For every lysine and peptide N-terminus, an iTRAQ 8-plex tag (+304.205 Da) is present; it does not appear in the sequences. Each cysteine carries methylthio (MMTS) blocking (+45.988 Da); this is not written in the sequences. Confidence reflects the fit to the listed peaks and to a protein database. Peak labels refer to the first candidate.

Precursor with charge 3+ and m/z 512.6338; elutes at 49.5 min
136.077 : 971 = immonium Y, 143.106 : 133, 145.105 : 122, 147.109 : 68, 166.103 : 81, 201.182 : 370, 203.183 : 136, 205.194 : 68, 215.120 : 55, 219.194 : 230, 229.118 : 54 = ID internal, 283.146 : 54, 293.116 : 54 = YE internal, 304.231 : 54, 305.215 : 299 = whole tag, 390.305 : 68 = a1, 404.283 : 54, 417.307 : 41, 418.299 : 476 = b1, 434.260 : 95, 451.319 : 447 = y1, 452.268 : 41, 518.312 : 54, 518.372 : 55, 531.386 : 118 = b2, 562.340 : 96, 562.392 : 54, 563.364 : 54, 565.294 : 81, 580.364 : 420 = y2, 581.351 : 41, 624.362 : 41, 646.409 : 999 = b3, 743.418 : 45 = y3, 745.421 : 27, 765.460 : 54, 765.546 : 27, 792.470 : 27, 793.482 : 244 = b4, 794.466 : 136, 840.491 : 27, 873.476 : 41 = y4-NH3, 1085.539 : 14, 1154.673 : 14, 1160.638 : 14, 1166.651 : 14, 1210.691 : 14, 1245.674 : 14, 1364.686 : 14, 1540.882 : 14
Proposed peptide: LIDFYEK [fair, 65%]; alternatively LLDFYEK [speculative, 35%]
Leucine and isoleucine cannot be told apart here.

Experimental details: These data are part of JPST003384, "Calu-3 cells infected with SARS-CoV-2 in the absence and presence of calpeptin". The sample derives from Homo sapiens. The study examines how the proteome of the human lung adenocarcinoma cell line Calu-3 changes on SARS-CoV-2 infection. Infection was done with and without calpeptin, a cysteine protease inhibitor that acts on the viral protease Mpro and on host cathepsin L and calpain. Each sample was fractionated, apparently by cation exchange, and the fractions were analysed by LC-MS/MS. Sample conditions: strain: Calu-3; material: cells. Peptides were generated by digestion with trypsin. MS/MS acquired on TripleTOF 5600.